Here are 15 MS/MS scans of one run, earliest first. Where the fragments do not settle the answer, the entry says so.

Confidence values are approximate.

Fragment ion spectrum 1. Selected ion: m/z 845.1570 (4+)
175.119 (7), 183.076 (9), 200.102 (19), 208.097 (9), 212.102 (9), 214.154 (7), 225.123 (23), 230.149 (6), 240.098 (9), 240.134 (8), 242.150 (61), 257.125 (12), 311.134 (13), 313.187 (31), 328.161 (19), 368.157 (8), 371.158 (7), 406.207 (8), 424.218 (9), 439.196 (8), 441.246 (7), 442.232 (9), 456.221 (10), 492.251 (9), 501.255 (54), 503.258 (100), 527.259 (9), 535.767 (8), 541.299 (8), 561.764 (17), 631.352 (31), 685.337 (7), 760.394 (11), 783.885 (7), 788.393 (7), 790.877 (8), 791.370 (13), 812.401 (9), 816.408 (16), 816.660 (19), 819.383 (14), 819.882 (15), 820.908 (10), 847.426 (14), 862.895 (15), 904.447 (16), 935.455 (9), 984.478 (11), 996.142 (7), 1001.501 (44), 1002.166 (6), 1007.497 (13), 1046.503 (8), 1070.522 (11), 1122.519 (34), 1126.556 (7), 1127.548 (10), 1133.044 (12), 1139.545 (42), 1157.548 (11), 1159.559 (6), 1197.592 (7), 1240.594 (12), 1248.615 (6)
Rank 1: IQAQQQATKPSKEVSGPNETSS[Phospho]PGSEKPSGSR
Match confidence: fairly high
Mods: phosphorylation on S22; Theoretical neutral mass: 3376.5896 Da; Precursor error: +2.7 ppm; Observed mass: 3376.599 Da; Stretches of unproven order: I1-Q2, Q5-S22, S29-S31
Annotated peaks: y5 at 503.258, b2 at 242.150, y10^2+ at 501.255, y10 at 1001.501, y6 at 631.352, b3 at 313.187, b2-17 at 225.123, int(QA) at 200.102, int(QAQ) at 328.161, y9 at 904.447, y8 at 847.426, int(QQ) at 257.125, y12-98 at 1157.548, y7 at 760.394, y10-17 at 984.478, y11-98 at 1070.522, int(QAQQ) at 456.221, int(PSKE) at 442.232, int(PN) at 212.102, y10-18^2+ at 492.251, y8^2+ at 424.218, y4 at 406.207, y11-98^2+ at 535.767, int(PSKEV) at 541.299, a2 at 214.154, int(PGSE) at 371.158, b4 at 441.246, y1 at 175.119, int(TK) at 230.149

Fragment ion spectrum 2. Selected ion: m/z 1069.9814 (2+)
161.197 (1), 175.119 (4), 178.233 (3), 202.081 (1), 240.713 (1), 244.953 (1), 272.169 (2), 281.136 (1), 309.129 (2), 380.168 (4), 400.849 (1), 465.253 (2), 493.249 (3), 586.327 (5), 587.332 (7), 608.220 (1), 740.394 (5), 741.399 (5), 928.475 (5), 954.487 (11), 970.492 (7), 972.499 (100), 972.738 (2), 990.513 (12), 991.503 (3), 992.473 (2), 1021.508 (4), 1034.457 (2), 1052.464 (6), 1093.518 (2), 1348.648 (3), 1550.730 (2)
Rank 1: GGHGAINS[Phospho]PSAPDASPPHHPR
Match confidence: low
Competing matches: GGHGAINSPSAPDAS[Phospho]PPHHPR (very low); GGHGAINSPS[Phospho]APDASPPHHPR (very low)
The doubt is over which residue is modified.
Observed mass: 2137.948 Da
Annotated peaks under the best match: y6 at 740.394, b5 at 380.168, y1 at 175.119, y13-17 at 1348.648, b6 at 493.249, y20-98^2+ at 992.473, b4 at 309.129, y10-17 at 1093.518, a6 at 465.253, y2 at 272.169, a4 at 281.136

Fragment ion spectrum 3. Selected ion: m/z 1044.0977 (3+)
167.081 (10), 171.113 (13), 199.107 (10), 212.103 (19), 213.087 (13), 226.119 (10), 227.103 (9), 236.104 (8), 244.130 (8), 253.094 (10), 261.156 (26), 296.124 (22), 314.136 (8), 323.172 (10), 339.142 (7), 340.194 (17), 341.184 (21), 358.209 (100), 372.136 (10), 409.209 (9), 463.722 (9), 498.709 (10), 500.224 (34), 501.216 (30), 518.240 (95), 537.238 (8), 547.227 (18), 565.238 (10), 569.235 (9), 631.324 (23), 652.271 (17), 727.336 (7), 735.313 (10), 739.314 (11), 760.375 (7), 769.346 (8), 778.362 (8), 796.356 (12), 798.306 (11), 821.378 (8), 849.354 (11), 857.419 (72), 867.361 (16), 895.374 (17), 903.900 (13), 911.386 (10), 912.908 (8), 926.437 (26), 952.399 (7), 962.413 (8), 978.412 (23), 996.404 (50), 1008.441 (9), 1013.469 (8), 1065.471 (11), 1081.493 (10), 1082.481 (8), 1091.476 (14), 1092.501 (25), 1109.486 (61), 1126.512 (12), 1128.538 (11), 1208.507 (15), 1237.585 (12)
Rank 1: TPDGGHSSQEIKSETSS[Phospho]NPSS[Phospho]PEIC[Carbamidomethyl]PNK
Match confidence: medium
Competing matches: TPDGGHSSQEIKSETS[Phospho]SNPSS[Phospho]PEIC[Carbamidomethyl]PNK (very low); TPDGGHSSQEIKSET[Phospho]SSNPSS[Phospho]PEIC[Carbamidomethyl]PNK (very low)
The doubt is over which residue is modified.
Observed mass: 3129.271 Da
Annotated peaks under the best match: y3 at 358.209, y4 at 518.240, y7 at 857.419, b11 at 1109.486, b10 at 996.404, y4-17 at 501.216, y8-98 at 926.437, y2 at 261.156, y5 at 631.324, b3-18 at 296.124, y3-17 at 341.184, int(NP) at 212.103, b6-18 at 547.227, b7 at 652.271, b9 at 867.361, y10 at 1208.507, b11-18 at 1091.476, a2 at 171.113, int(PD) at 213.087, b12 at 1237.585, b9-18 at 849.354, int(C[Carbamidomethyl]PN) at 372.136, b10^2+ at 498.709, b2 at 199.107, a11 at 1081.493, b6 at 565.238, y8-98^2+ at 463.722, int(PE) at 227.103, y2-17 at 244.130, b15-17^2+ at 769.346, y17-98^2+ at 962.413, b3 at 314.136, y9-98 at 1013.469, b18-98^2+ at 912.908, b16^2+ at 821.378, y6 at 760.375, int(GGHS) at 339.142, b14^2+ at 727.336

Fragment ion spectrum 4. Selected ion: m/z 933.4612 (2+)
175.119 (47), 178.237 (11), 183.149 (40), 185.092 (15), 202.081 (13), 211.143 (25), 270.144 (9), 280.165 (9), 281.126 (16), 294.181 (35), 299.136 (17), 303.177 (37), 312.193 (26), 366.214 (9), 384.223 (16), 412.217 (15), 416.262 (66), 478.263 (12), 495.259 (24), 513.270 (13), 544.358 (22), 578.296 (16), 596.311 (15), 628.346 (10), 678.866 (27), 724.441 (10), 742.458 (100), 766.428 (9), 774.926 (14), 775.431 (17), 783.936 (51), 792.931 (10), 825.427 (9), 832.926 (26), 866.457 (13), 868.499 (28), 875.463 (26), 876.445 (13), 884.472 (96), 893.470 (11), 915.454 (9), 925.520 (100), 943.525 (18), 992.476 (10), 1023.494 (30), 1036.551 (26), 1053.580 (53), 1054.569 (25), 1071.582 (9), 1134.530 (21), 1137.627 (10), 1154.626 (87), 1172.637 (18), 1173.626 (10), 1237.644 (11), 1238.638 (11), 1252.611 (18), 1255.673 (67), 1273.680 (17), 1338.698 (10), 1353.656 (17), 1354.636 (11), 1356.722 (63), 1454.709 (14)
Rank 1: GGSPLTTTQGGS[Phospho]PTKLQR
Match confidence: high
Mods: phosphorylation on S12; Theoretical neutral mass: 1864.9044 Da; Precursor error: +1.8 ppm; Observed mass: 1864.908 Da; Stretches of unproven order: T8-Q9, G10-S12, P13-T14
Annotated peaks: y9-98 at 925.520, y6 at 742.458, prec-98^2+ at 884.472, y11-98 at 1154.626, y12-98 at 1255.673, y3 at 416.262, y13-98 at 1356.722, y10-98 at 1053.580, y15-98^2+ at 783.936, y1 at 175.119, int(PL-28) at 183.149, y2 at 303.177, int(PLT-18) at 294.181, y9 at 1023.494, y8-98 at 868.499, y13-98^2+ at 678.866, int(PLT) at 312.193, y15^2+ at 832.926, int(PL) at 211.143, b6-18 at 495.259, y4 at 544.358, y10-17 at 1134.530, y11 at 1252.611, y12 at 1353.656, b4 at 299.136, b4-18 at 281.126, a5 at 384.223, b7-18 at 596.311, b5 at 412.217, int(SP) at 185.092, y13 at 1454.709, b3 at 202.081, b6 at 513.270, y16^2+ at 876.445, y6-18 at 724.441, y12-98^2+ at 628.346

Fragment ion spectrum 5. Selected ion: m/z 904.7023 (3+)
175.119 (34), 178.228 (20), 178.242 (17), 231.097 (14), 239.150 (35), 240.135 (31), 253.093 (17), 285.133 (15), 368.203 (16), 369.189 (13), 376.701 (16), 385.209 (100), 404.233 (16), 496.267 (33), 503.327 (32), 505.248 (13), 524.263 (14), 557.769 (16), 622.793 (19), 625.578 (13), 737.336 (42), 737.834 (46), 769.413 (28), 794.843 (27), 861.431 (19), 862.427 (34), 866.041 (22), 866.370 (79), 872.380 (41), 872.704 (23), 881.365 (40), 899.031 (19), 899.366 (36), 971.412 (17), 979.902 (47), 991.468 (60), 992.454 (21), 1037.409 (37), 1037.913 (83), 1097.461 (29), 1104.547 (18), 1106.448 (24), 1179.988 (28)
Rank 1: QKFHDS[Phospho]EGDDTEETEDYRQFR
Match confidence: fairly high
Mods: phosphorylation on S6; Theoretical neutral mass: 2711.0773 Da; Precursor error: +2.9 ppm; Observed mass: 2711.085 Da; Stretches of unproven order: Q1-F3, H4-D9, T11-E13, T14-D16, Y17-F20
Annotated peaks: y5^2+ at 385.209, y17-98^2+ 13C at 1037.913, y16-98^2+ at 979.902, y11^2+ 13C at 737.834, y11^2+ at 737.336, y17-98^2+ at 1037.409, prec-17^3+ 13C at 899.366, b2-18 at 239.150, y1 at 175.119, b2-17 at 240.135, y5 at 769.413, y12^2+ at 794.843, prec-17^3+ at 899.031, y5-17^2+ at 376.701, y8^2+ at 557.769, b3 at 404.233, b4-17 at 524.263

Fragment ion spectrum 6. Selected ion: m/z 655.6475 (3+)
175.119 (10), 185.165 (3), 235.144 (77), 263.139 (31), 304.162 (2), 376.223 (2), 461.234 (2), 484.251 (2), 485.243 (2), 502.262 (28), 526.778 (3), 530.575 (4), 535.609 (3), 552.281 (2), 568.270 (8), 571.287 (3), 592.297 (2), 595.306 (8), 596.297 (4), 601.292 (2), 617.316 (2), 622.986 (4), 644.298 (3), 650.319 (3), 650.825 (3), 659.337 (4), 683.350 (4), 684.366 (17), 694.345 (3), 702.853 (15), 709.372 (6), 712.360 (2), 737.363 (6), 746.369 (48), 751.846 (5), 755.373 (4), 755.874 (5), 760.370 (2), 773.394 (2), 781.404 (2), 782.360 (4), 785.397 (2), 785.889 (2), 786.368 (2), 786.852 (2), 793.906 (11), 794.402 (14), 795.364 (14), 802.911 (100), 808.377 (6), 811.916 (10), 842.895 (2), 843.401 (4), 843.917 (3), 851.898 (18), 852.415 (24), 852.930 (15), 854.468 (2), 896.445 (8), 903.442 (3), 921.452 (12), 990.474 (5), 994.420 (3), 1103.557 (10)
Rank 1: YVLSSQHRPDIS[Phospho]PTER
Match confidence: high
Mods: phosphorylation on S12; Theoretical neutral mass: 1963.9153 Da; Precursor error: +2.7 ppm; Observed mass: 1963.921 Da; Stretches of unproven order: S5-Q6, H7-R8, P9-D10, I11-S12, P13-T14
Annotated peaks: y14-98^2+ at 802.911, a2 at 235.144, y13-98^2+ at 746.369, b2 at 263.139, y4 at 502.262, y14^2+ at 851.898, y6-98 at 684.366, y12-98^2+ at 702.853, y13^2+ at 795.364, y1 at 175.119, y8-98 at 896.445, y10-98^2+ at 595.306, y14^3+ at 568.270, y12^2+ at 751.846, y13^3+ at 530.575, prec-98^3+ at 622.986, y11-98^2+ at 659.337, b12-98^2+ at 683.350, y14-18^2+ 13C at 843.401, y8 at 994.420, y10^2+ at 644.298, y9-98^2+ at 526.778, y5-98 at 571.287, b3 at 376.223, y14-18^2+ at 842.895, y15^3+ at 601.292, y13-17^2+ at 786.852, y2 at 304.162, b10^2+ at 592.297, y4-18 at 484.251

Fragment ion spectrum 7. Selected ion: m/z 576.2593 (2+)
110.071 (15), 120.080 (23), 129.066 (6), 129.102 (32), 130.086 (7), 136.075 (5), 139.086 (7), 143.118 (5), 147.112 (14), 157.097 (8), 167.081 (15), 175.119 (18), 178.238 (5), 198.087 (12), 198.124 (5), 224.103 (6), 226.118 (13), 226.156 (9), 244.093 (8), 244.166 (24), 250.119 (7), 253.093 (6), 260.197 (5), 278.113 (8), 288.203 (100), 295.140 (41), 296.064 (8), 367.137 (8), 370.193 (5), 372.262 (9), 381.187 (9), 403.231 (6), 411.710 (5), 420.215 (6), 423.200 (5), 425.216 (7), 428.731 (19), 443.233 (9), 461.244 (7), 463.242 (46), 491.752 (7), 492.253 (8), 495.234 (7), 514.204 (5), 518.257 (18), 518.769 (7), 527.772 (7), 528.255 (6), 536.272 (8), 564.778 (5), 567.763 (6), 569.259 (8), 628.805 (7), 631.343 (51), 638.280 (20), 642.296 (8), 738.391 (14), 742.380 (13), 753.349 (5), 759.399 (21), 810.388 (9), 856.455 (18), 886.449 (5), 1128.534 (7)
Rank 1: AGS[Phospho]PQLDDIR
Match confidence: high
Mods: phosphorylation on S3; Theoretical neutral mass: 1150.5020 Da; Precursor error: +1.8 ppm; Observed mass: 1150.504 Da; Stretches of unproven order: A1-G2
Annotated peaks: y2 at 288.203, y5 at 631.343, y8-98^2+ at 463.242, b4-98 at 295.140, y6 at 759.399, y7^2+ at 428.731, y1 at 175.119, y4 at 518.257, y7 at 856.455, int(PQ) at 226.118, y6-17 at 742.380, b3-98 at 198.087, b3 at 296.064, y9-98^2+ 13C at 492.253, int(PQLDD) at 569.259, y9-98^2+ at 491.752, y3 at 403.231, b2 at 129.066, y7-17^2+ at 420.215, int(PQ-28) at 198.124, b5-98 at 423.200

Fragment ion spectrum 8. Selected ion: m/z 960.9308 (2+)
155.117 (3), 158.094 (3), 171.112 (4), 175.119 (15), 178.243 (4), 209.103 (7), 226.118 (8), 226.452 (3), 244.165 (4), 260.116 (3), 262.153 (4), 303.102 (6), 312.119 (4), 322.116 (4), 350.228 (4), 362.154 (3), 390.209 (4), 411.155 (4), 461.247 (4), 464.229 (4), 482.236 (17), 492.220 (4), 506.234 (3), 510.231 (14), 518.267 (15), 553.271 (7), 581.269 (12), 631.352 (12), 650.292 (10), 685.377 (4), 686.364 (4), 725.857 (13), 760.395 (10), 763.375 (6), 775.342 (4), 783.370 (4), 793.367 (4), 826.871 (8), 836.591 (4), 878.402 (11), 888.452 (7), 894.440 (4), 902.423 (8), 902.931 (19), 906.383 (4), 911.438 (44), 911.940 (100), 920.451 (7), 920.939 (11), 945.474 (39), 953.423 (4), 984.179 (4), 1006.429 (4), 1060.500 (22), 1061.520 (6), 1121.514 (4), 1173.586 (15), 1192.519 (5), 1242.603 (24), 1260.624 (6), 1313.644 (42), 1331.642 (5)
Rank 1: GLSDHAS[Phospho]LDGQELGAQSR
Match confidence: high
Mods: phosphorylation on S7; Theoretical neutral mass: 1919.8374 Da; Precursor error: +5.0 ppm; Observed mass: 1919.847 Da; Stretches of unproven order: G1-L2, S3-H5
Annotated peaks: prec-98^2+ at 911.940, y13-98 at 1313.644, y9 at 945.474, y12-98 at 1242.603, y10 at 1060.500, a5 at 482.236, y5 at 518.267, y11 at 1173.586, y1 at 175.119, b5 at 510.231, y14-98^2+ at 725.857, y6 at 631.352, b6 at 581.269, b9-98 at 878.402, b7-98 at 650.292, y7 at 760.395, a6 at 553.271, y8 at 888.452, int(HA) at 209.103, b8-98 at 763.375, b12-98 at 1192.519, b5-18 at 492.220, y2 at 262.153, y15-98^2+ at 783.370, y4 at 461.247, y3 at 390.209, b2 at 171.112, y1-17 at 158.094

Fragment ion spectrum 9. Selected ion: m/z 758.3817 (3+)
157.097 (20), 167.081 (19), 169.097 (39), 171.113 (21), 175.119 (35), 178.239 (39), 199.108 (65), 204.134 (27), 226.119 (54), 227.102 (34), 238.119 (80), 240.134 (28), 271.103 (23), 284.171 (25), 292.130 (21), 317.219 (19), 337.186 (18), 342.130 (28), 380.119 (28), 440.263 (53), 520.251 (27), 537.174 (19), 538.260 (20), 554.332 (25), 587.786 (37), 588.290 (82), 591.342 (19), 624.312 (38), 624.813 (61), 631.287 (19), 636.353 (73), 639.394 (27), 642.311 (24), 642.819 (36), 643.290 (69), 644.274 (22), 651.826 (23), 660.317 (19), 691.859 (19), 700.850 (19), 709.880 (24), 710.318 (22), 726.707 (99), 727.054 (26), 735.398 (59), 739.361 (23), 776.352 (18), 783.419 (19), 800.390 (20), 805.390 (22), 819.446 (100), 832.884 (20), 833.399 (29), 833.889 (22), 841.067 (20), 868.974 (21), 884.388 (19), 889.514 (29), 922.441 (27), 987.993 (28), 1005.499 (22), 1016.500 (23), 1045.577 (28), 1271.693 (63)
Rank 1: NSS[Phospho]PAVPAPTPEGVQAVNTTKK
Match confidence: low
Competing matches: NS[Phospho]SPAVPAPTPEGVQAVNTTKK (very low)
The doubt is over which residue is modified.
Observed mass: 2272.123 Da
Annotated peaks under the best match: y16^2+ at 819.446, y12^2+ at 636.353, y12 at 1271.693, y14^2+ at 735.398, y8 at 889.514, b3-98 at 271.103, y17^2+ at 868.974, b6-98 at 538.260, b5 at 537.174, y5 at 591.342

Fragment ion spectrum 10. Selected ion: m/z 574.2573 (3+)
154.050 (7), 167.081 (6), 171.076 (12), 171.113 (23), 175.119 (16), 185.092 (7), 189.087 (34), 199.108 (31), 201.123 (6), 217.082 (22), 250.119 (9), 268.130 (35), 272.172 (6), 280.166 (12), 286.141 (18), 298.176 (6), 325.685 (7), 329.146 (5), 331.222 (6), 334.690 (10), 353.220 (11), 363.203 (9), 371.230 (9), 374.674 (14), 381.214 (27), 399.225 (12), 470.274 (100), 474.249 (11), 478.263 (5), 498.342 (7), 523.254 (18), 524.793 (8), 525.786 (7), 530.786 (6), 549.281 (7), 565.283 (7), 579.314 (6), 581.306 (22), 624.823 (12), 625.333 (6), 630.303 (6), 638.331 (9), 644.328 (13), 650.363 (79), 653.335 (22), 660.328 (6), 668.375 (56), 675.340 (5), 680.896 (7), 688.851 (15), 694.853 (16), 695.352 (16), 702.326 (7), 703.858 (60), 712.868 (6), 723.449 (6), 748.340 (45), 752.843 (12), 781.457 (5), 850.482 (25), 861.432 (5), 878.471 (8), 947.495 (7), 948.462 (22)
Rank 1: SETGSTIS[Phospho]MSSLERR
Match confidence: low
Competing matches: SETGST[Phospho]ISMSSLERR (very low); SETGSTISMSS[Phospho]LERR (very low); SETGSTISMS[Phospho]SLERR (very low)
The doubt is over which residue is modified.
Observed mass: 1719.750 Da
Annotated peaks under the best match: y13-98^2+ at 703.858, a2 at 189.087, y12-98^2+ at 653.335, y10-98^2+ at 581.306, b2 at 217.082, y1 at 175.119, y13^2+ at 752.843, y11-98^2+ at 624.823, y8-98^2+ at 474.249, y12^2+ at 702.326, y2 at 331.222, y10^2+ at 630.303, y9-98^2+ at 530.786, y7-17 at 861.432

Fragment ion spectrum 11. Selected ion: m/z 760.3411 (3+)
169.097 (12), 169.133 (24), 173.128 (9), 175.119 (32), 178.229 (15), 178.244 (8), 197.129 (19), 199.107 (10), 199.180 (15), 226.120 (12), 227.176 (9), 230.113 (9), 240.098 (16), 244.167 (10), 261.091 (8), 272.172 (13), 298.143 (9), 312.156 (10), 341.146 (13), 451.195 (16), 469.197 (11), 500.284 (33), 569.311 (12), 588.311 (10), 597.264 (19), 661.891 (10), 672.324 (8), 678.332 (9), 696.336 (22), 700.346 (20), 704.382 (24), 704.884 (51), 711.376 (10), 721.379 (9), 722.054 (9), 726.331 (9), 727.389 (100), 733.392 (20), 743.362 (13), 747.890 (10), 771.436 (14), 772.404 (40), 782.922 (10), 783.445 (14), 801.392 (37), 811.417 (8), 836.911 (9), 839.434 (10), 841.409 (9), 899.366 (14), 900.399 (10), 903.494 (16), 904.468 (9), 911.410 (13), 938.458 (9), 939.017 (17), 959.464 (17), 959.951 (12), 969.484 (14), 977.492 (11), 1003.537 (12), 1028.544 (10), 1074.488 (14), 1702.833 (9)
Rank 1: [Gln->pyro-Glu]-QQTQQVQSPVDSATMS[Phospho]PVER
Match confidence: high
Mods: cyclisation to pyroglutamate on the N-terminus and phosphorylation on S16; Theoretical neutral mass: 2277.9937 Da; Precursor error: +3.4 ppm; Observed mass: 2278.001 Da; Stretches of unproven order: Q1-Q2, Q7-S8, P9-A13, T14-S16, P17-E19
Annotated peaks: y7-98 at 801.392, y4 at 500.284, y1 at 175.119, b6 at 696.336, y6-98 at 700.346, b5 at 597.264, y9-98 at 959.464, b2 at 240.098, b4-18 at 451.195, y10-98 at 1074.488, y7 at 899.366, y14-98^2+ at 743.362, b3 at 341.146, b8 at 911.410, y5-98 at 569.311, b4 at 469.197, int(PVD) at 312.156, b6-18 at 678.332

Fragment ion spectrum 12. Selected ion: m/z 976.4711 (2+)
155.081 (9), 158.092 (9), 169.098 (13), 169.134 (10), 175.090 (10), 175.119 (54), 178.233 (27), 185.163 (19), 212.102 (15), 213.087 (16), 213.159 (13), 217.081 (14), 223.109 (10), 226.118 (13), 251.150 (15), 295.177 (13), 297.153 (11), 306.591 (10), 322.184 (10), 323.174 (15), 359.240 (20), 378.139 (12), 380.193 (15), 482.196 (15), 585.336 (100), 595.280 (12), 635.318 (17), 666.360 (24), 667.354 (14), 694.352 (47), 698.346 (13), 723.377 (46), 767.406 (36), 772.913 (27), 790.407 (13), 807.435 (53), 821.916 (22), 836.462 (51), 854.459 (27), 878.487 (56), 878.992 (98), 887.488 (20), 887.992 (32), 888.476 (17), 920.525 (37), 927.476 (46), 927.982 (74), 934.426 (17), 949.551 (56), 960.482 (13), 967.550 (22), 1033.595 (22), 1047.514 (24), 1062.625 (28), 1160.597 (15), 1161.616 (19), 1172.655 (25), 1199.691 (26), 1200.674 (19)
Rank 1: LVSQEHLLLS[Phospho]S[Phospho]PEALR
Match confidence: high
Mods: phosphorylation on S10 and phosphorylation on S11; Theoretical neutral mass: 1950.9217 Da; Precursor error: +3.0 ppm; Observed mass: 1950.928 Da; Stretches of unproven order: L1-V2, S3-H6, P12-E13, A14-L15
Annotated peaks: y5 at 585.336, prec-98^2+ 13C at 927.982, y1 at 175.119, b7 at 807.435, b6 at 694.352, prec-98^2+ at 927.476, b8 at 920.525, y9-98 at 1047.514, a6 at 666.360, b9 at 1033.595, y3 at 359.240, a2 at 185.163, b11-98^2+ at 635.318, int(SQEH) at 482.196, y10-98 at 1160.597, int(EHL) at 380.193, b7-17 at 790.407, b2 at 213.159, y1-17 at 158.092

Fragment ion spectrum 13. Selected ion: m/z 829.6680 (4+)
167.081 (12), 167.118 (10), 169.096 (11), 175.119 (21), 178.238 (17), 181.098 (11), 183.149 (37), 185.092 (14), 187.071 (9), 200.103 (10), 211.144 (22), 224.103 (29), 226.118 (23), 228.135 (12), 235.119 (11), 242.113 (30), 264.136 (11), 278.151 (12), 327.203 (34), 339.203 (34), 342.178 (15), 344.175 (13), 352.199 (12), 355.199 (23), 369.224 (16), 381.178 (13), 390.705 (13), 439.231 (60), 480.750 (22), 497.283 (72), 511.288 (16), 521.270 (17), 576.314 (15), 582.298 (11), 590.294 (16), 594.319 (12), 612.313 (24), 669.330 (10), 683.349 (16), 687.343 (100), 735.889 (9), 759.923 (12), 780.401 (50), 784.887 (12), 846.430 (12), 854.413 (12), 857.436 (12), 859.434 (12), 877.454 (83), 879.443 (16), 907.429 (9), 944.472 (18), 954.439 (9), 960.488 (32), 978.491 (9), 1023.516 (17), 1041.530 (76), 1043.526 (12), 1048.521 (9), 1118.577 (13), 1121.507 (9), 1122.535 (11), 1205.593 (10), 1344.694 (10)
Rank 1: LNNLS[Phospho]PASHLASSSPPPGLPSGLPSGLPSGSPSR
Match confidence: low
Competing matches: LNNLSPASHLASSS[Phospho]PPPGLPSGLPSGLPSGSPSR (very low); LNNLSPASHLAS[Phospho]SSPPPGLPSGLPSGLPSGSPSR (very low); LNNLSPAS[Phospho]HLASSSPPPGLPSGLPSGLPSGSPSR (very low)
The doubt is over which residue is modified.
Observed mass: 3314.643 Da
Annotated peaks under the best match: y7 at 687.343, y11 at 1041.530, b20-98^2+ at 960.488, int(PSG) at 242.113, int(PSG-18) at 224.103, int(GLPS) at 355.199, y1 at 175.119, y10 at 944.472, y11-18 at 1023.516, y11^2+ at 521.270, y6 at 590.294, b3 at 342.178, y7^2+ at 344.175, b2 at 228.135, b12-98^2+ at 594.319, y9 at 857.436, y7-18 at 669.330

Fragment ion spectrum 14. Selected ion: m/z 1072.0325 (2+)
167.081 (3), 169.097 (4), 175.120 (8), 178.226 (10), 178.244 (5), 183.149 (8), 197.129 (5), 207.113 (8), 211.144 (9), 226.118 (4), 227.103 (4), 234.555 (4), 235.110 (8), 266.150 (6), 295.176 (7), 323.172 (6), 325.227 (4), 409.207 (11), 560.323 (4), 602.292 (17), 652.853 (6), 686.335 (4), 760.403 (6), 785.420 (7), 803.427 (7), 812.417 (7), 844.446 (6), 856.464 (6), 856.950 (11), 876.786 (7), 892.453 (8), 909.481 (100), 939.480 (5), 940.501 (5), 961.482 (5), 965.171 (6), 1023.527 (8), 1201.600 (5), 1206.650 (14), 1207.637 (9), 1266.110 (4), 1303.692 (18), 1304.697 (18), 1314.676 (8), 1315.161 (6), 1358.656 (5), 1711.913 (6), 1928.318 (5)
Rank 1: AYVPLES[Phospho]PPTVPPLPNESR
Match confidence: fairly high
Mods: phosphorylation on S7; Theoretical neutral mass: 2142.0398 Da; Precursor error: +4.9 ppm; Observed mass: 2142.050 Da; Stretches of unproven order: A1-Y2, V3-S7, P9-V11, P13-L14, P15-S18
Annotated peaks: y8 at 909.481, y12 13C at 1304.697, y12 at 1303.692, y5 at 602.292, y11 at 1206.650, int(PL) at 211.144, a2 at 207.113, b2 at 235.110, y1 at 175.120, y8-17 at 892.453, int(PL-28) at 183.149, y7 at 812.417, y16-98^2+ at 856.464, y16-98 at 1711.913, int(VP) at 197.129

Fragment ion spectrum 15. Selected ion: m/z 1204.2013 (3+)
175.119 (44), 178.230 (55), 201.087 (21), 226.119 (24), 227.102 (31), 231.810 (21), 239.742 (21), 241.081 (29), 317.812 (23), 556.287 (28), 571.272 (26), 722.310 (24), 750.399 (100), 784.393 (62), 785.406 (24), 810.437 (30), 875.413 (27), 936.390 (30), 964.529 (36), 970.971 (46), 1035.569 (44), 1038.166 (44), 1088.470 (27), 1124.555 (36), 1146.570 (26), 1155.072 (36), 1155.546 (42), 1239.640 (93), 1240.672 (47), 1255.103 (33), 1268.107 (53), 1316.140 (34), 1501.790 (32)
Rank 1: SPWGKLDPYDS[Phospho]S[Phospho]EDDKEYVGFATLPNQVHR
Match confidence: low
Competing matches: SPWGKLDPY[Phospho]DS[Phospho]SEDDKEYVGFATLPNQVHR (very low); SPWGKLDPY[Phospho]DSS[Phospho]EDDKEYVGFATLPNQVHR (very low)
The doubt is over which residue is modified.
Observed mass: 3609.582 Da
Annotated peaks under the best match: y6 at 750.399, b7 at 784.393, y1 at 175.119, y9 at 1035.569, y8 at 964.529, y13 at 1501.790, b5 at 556.287, b10-18^2+ at 571.272

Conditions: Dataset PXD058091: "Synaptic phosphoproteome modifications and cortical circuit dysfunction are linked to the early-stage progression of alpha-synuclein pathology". Sample origin: Mus musculus. Protein cleavage by trypsin. Fragmentation: HCD; instrument: Orbitrap Fusion Lumos.